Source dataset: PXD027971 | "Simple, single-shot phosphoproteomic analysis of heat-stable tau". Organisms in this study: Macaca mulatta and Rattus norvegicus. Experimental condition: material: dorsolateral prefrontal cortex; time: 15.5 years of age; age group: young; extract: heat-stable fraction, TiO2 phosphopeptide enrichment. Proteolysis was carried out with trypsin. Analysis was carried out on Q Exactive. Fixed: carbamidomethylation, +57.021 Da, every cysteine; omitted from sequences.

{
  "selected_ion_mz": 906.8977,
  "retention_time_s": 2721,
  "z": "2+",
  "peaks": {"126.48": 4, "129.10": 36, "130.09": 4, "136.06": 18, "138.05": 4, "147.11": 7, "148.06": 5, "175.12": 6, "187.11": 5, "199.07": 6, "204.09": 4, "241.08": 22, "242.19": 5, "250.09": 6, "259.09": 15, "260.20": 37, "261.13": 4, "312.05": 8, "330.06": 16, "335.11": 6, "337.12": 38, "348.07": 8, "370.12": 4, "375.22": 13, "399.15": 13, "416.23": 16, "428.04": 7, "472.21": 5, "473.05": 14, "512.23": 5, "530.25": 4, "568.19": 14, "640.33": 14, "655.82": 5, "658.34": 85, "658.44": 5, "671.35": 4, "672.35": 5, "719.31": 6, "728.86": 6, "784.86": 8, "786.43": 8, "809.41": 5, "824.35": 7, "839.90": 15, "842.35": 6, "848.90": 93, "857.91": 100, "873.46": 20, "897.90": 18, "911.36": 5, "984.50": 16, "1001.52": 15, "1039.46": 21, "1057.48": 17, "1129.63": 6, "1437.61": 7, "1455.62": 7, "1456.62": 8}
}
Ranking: {"EEES[Phospho]EKQSKPGEDLK": "very strong, 99%"}
Chemical formula: C71H118N19O34P
Calculated monoisotopic mass: 1811.7826 Da
Matched intensity: 56%
Bond coverage: 8 of 14
Order taken from the database: E3-K6, P10-E12
Peak annotations:
129.10 y(1)-H2O
130.09 y(1)-NH3
147.11 y(1)
241.08 b(2)-H2O
242.19 y(2)-H2O
259.09 b(2)
260.20 y(2)
370.12 b(3)-H2O
375.22 y(3)
399.15 int PGED
512.23 int PGEDL
640.33 y(6)-H2O
658.34 y(6)
728.86 y(13)-H3PO4 2+
784.86 b(14)-H3PO4 2+
786.43 y(7)
842.35 b(7)-H3PO4
857.91 parent-H3PO4 2+
873.46 y(8)
897.90 parent-H2O 2+
984.50 y(9)-NH3
1001.52 y(9)
1057.48 b(9)-H3PO4
1455.62 b(13)-H3PO4
1456.62 b(13)-H3PO4 isotope